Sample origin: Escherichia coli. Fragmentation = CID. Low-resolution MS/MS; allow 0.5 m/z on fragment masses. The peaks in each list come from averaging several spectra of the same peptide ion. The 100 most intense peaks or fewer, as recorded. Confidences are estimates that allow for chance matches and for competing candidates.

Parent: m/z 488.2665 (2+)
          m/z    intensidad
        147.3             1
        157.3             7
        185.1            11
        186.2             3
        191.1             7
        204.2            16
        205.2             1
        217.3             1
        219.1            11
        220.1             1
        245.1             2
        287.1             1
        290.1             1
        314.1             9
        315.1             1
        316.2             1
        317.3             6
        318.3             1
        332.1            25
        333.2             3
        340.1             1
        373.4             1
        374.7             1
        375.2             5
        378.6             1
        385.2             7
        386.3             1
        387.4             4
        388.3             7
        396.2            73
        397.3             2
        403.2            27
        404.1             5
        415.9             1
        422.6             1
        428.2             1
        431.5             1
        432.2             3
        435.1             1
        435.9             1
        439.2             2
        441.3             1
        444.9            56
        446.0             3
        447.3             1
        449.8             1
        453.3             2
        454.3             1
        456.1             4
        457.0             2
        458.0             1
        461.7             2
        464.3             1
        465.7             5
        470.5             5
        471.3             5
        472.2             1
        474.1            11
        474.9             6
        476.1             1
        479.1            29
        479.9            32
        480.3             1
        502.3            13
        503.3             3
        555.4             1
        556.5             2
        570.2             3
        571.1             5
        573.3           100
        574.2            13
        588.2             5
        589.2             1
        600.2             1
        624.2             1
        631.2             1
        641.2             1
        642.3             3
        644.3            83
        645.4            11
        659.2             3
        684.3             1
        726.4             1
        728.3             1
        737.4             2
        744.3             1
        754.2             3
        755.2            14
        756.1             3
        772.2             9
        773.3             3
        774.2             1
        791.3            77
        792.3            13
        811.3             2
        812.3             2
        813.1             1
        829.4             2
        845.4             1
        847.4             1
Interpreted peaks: 204.2 -> y2+ +GK; 317.3 -> y3+ +L; 388.3 -> y4+ +A; 502.3 -> y5+ +N; 573.3 -> y6+ +A; 644.3 -> y7+ +A; 791.3 -> y8+ +F; 396.2 -> y8++; 444.9 -> y9++ +P; 185.1 -> b2+ +SP; 332.1 -> b3+ +F; 403.2 -> b4+ +A; 474.1 -> b5+ +A; 588.2 -> b6+ +N; 659.2 -> b7+ +A; 829.4 -> b9+ +LG; 314.1 -> b3-H2O+; 385.2 -> b4-H2O+; 456.1 -> b5-H2O+; 570.2 -> b6-H2O+; 642.3 -> b7-NH3+; 375.2 -> a4+; 479.1 -> parent-H2O++; 386.3 -> b4-H2O+ isotope; 404.1 -> b4+ isotope; 503.3 -> y5+ isotope; 574.2 -> y6+ isotope; 589.2 -> b6+ isotope; 645.4 -> y7+ isotope; 792.3 -> y8+ isotope
Interpretation: SPFAANALGK
Chance of being right: 99%
PTMs: none
Intensity explained: 76%
Cleavages seen: 9 of 9
Protein's organism: Escherichia coli